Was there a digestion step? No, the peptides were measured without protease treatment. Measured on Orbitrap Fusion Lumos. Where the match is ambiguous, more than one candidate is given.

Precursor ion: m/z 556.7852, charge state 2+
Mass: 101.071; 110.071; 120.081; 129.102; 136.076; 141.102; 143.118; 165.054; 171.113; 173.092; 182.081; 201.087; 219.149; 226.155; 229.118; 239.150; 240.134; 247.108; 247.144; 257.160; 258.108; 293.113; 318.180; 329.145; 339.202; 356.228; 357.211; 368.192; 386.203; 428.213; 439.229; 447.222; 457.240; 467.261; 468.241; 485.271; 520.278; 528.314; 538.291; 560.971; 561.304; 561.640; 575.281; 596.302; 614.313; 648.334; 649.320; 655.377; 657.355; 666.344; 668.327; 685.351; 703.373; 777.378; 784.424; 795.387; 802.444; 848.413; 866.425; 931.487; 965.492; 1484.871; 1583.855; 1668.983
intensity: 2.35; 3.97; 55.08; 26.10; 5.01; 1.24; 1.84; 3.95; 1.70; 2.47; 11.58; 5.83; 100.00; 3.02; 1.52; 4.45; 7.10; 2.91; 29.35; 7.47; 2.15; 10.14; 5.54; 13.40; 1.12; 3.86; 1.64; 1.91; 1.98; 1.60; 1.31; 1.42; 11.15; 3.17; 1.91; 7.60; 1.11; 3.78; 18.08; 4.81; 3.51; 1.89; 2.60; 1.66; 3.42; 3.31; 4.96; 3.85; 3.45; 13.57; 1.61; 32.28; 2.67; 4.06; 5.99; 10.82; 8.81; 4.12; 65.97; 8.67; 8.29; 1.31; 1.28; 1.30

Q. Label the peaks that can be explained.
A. [(182.081, "y1"), (538.291, "y4"), (666.344, "y5"), (795.387, "y6"), (866.425, "y7"), (965.492, "y8"), (247.144, "b2"), (318.180, "b3"), (447.222, "b4"), (575.281, "b5"), (703.373, "b6"), (802.444, "b7"), (931.487, "b8"), (293.113, "y2-H2O"), (520.278, "y4-H2O"), (648.334, "y5-H2O"), (649.320, "y5-NH3"), (777.378, "y6-H2O"), (848.413, "y7-H2O"), (457.240, "b8-H2O^2"), (219.149, "a2"), (143.118, "int. VA-CO"), (171.113, "int. VA"), (173.092, "int. AE-CO"), (201.087, "int. AE"), (229.118, "int. VE"), (257.160, "int. QK"), (258.108, "int. EQ"), (329.145, "int. AEQ"), (339.202, "int. KVE-H2O"), (356.228, "int. QKV"), (357.211, "int. KVE"), (368.192, "int. EQK-H2O"), (386.203, "int. EQK"), (428.213, "int. VAEQ"), (485.271, "int. EQKV"), (101.071, "imm(Q)"), (120.081, "imm(F)"), (136.076, "imm(Y)")]

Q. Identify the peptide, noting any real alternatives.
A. FVAEQKVEY
Est. probability: 0.99

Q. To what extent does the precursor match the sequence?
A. By calculation the m/z is 556.7848, which means an error of +0.8 ppm.